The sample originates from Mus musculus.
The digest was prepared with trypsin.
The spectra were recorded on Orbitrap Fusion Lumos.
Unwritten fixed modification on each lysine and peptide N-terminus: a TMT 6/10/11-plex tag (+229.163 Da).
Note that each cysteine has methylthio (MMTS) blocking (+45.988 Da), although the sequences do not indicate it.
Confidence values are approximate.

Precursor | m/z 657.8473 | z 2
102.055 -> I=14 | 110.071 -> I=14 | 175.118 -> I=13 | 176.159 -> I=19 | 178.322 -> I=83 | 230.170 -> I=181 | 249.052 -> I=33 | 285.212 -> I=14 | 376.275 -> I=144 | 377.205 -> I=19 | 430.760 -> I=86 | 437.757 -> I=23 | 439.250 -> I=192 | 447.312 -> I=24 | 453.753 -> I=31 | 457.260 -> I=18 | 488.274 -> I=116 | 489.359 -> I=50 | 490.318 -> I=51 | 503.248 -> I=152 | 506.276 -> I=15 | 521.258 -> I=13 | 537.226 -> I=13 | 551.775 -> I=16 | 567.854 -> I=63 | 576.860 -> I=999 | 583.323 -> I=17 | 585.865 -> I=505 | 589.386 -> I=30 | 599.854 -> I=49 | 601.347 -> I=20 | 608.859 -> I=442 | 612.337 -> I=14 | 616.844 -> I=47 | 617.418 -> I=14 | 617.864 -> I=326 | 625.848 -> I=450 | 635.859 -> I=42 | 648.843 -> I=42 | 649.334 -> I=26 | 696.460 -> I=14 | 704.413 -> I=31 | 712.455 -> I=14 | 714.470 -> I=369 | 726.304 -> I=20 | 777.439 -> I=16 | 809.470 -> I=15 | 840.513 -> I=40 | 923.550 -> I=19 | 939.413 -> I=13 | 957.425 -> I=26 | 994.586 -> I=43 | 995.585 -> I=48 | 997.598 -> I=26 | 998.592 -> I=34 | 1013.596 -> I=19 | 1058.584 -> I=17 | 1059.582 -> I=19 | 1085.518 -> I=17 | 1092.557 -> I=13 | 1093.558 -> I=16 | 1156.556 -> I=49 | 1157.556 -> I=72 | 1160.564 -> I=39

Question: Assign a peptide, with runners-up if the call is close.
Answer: M[+15.9949]GS[+79.9663]PQLK
Assignment confidence: secure, 99%

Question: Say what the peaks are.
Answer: {"376.28": "y1", "489.36": "y2", "617.42": "y3", "714.47": "y4", "377.21": "b1", "939.41": "b6", "696.46": "y4-H2O", "840.51": "y6-H3PO4", "503.25": "b3-H3PO4", "537.23": "b3-CH4SO", "608.86": "parent-H3PO4²⁺", "625.85": "parent-CH4SO²⁺", "648.84": "parent-H2O²⁺", "649.33": "parent-NH3²⁺", "230.17": "cleaved tag"}

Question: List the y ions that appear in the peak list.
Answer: y1, y2, y3 and y4.

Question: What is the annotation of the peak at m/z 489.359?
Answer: The peak at m/z 489.359 is y2: the last 2 residues (LK), charge 1+.

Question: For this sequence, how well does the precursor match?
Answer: The calculated value is m/z 657.8483, and the resulting error is -1.5 ppm.

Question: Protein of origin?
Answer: Centrosomal protein of 68 kDa (Cep68, Q8C0D9), residues 417 to 423.